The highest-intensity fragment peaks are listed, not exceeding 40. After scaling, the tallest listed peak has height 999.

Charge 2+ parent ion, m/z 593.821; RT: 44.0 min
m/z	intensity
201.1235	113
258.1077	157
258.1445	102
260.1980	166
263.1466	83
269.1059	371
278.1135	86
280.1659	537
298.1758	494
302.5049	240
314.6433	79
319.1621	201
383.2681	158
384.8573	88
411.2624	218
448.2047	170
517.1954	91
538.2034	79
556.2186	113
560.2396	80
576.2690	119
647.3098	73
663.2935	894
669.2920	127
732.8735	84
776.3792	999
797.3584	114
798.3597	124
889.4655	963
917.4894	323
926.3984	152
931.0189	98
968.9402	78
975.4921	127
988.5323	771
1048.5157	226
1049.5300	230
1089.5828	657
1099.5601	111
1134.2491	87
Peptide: PTVIISQEGDK
Certainty: near certain, 99%
Mods: none
Chemical formula: C51H87N13O19
Protein match: Fatty acid-binding protein, brain (FABP7, O15540)
Protein's organism: Homo sapiens
Order not fixed by the main ion series: G9-K11
Interpreted peaks:
201.1235 int. TV
258.1077 int. QE
280.1659 b3-H2O
298.1758 b3
319.1621 y3
383.2681 a4
411.2624 b4
448.2047 y4
576.2690 y5
663.2935 y6
776.3792 y7
889.4655 y8
988.5323 y9
1089.5828 y10

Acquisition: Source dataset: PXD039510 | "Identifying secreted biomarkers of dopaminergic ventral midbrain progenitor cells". The specimen is from Homo sapiens. Sample details: method: label-free LC-MS/MS, Q Exactive HF-X. The sample was digested using trypsin. Acquired with HCD fragmentation.